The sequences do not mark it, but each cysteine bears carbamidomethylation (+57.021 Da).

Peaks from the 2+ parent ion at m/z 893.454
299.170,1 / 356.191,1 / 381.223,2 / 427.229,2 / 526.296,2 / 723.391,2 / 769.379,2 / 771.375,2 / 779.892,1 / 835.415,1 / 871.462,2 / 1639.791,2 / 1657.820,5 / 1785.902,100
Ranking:
1. VQQAVQDFFGREPHK	probable, 90%
Mods: none; Theoretical neutral mass: 1784.8958 Da; Intensity explained: 94%; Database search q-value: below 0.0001
Labelled peaks: 356.191 (b3), 381.223 (y3), 427.229 (b4), 526.296 (b5), 723.391 (y6), 769.379 (b7), 771.375 (y13-NH3++), 779.892 (y13++), 835.415 (y14-NH3++), 1639.791 (b14), 1785.902 (precursor)

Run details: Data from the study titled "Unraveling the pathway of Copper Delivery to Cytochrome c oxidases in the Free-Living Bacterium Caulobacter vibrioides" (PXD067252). Sample origin: Caulobacter vibrioides NA1000. Conditions of this sample: strain: NA1000; material: whole cells. The proteins underwent trypsin digestion. The data come from timsTOF Pro.